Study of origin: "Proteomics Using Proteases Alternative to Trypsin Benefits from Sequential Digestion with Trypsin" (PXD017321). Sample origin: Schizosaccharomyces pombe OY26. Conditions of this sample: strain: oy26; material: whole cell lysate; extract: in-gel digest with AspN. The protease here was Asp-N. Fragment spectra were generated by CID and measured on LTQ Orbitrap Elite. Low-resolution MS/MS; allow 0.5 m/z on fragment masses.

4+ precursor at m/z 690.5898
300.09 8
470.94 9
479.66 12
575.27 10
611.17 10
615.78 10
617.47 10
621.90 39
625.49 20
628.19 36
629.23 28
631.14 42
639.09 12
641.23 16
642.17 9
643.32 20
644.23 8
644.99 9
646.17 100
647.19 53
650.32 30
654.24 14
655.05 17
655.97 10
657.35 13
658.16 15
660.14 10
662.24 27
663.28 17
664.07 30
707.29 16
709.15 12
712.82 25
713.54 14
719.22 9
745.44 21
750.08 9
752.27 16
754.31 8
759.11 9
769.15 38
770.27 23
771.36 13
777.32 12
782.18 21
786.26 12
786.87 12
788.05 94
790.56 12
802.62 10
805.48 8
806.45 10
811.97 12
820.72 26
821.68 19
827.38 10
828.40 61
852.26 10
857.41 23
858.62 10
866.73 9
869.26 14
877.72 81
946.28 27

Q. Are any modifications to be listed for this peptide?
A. No.

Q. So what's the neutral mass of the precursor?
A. 2758.330 Da, which is the difference m/z − 1.00728 multiplied by 4.

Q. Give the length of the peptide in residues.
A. Length: 26 residues.

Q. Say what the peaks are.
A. 300.09 -> y(3)+ +HSG, 641.23 -> y(7)+, 827.38 -> b(8)+, 712.82 -> b(13)++, 877.72 -> b(16)++ +ISE, 946.28 -> b(17)++ +H, 631.14 -> b(17)+++, 788.05 -> b(22)+++, 769.15 -> b(21)+++ or b(14)++

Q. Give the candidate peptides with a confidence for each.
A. DAVAREGKMVMHVISEHVENAGVHSG, confident, 99%

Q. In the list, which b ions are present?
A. b8, b13, b16, b17 and b22.